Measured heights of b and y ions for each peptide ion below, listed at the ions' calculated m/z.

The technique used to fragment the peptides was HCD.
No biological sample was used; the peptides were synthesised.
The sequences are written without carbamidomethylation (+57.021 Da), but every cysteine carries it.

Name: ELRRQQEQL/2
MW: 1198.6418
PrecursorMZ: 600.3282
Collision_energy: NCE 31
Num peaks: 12
132.102 5 y1
243.134 14 b2
260.160 7 y2
342.201 5 b5^2
389.203 5 y3
399.235 5 b3
406.230 9 b6^2
470.752 55 b7^2
479.265 24 y7^2
534.781 38 b8^2
535.807 100 y8^2
801.421 10 y6

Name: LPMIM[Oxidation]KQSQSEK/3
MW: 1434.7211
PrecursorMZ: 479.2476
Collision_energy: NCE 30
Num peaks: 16
147.113 22 y1
211.144 9 b2
342.185 12 b3
363.187 9 y3
417.719 2 y7^2
491.237 26 y8^2
491.246 26 y4
547.779 35 y9^2
578.278 27 y5
602.304 1 b5
613.299 55 y10^2
661.826 100 y11^2
706.337 17 y6
834.432 14 y7
981.467 10 y8
1094.551 5 y9

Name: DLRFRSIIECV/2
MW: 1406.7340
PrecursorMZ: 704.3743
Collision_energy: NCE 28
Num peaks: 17
118.086 1 y1
229.118 1 b2
278.117 6 y2
385.219 2 b3
388.214 1 b6^2
407.159 2 y3
444.756 1 b7^2
501.298 1 b8^2
520.244 1 y4
565.819 8 b9^2
590.319 3 y9^2
645.835 4 b10^2
646.861 100 y10^2
688.389 1 b5
876.461 1 y7
1001.589 1 b8
1023.529 1 y8

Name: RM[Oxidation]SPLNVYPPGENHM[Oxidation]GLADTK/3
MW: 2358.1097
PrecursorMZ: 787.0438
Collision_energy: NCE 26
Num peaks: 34
147.113 4 y1
248.160 26 y2
301.160 1 b5^2
358.181 11 b6^2
363.187 3 y3
391.176 1 b3
407.716 27 b7^2
434.225 2 y4
444.716 1 y8^2
489.247 6 b8^2
501.737 3 y9^2
537.774 2 b9^2
594.769 1 y11^2
601.313 3 b5
604.330 3 y6
643.296 5 y12^2
691.822 100 y13^2
715.356 29 b6
751.365 2 y7
773.354 8 y14^2
804.883 2 b14^2
814.424 44 b7
878.401 1 b15^2
888.424 1 y8
963.453 2 b17^2
977.487 58 b8
998.972 1 b18^2
1002.467 2 y9
1056.485 12 b19^2
1107.009 1 b20^2
1188.531 4 y11
1285.584 18 y12
1382.637 31 y13
1545.700 1 y14

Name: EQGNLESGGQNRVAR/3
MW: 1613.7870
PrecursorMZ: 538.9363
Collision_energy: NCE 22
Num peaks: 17
175.119 1 y1
251.166 1 y4^2
258.108 7 b2
308.188 1 y5^2
315.130 1 b3
345.224 1 y3
372.217 1 y6^2
400.728 4 y7^2
429.173 1 b4
429.239 16 y8^2
472.755 66 y9^2
537.276 100 y10^2
542.257 4 b5
593.818 47 y11^2
650.839 11 y12^2
679.350 73 y13^2
743.379 1 y14^2

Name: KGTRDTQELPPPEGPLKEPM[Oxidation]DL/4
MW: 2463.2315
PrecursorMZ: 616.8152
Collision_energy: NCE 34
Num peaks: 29
132.102 16 y1
186.124 1 b2
247.129 11 y2
306.154 1 b8^3
343.849 5 b9^3
376.200 6 b10^3
394.164 1 y3
394.206 3 b7^2
408.551 1 b11^3
458.728 38 b8^2
479.749 6 y8^2
491.217 11 y4
508.260 3 y9^2
515.270 100 b9^2
558.299 1 b5
563.796 31 b10^2
612.323 12 b11^2
660.849 1 b12^2
725.370 3 b13^2
748.355 6 y6
753.881 5 b14^2
787.406 1 b7
861.439 6 y7
916.448 8 b8
958.491 3 y8
1015.513 4 y9
1029.532 13 b9
1126.585 1 b10
1241.608 1 y11

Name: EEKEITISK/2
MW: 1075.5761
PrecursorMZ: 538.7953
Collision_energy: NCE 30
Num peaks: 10
147.113 83 y1
234.145 100 y2
347.229 18 y3
409.753 34 y7^2
448.277 45 y4
474.274 16 y8^2
561.361 38 y5
690.403 38 y6
818.498 31 y7
930.478 11 b8

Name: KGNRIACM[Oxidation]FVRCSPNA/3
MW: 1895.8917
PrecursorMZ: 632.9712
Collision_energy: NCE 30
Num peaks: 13
186.124 17 b2
204.098 9 y2
301.151 58 y3
474.231 18 b8^2
547.765 58 b9^2
597.300 34 b10^2
675.350 17 b11^2
704.314 20 y6
755.365 33 b12^2
798.881 100 b13^2
803.383 19 y7
884.906 56 y15^2
904.429 46 b15^2

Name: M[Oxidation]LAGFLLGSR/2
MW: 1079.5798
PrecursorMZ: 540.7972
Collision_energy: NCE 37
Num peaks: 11
175.119 35 y1
261.127 39 b2
319.172 22 y3
332.164 22 b3
432.257 21 y4
536.254 2 b5
545.341 22 y5
692.409 11 y6
749.430 85 y7
820.468 100 y8
933.552 14 y9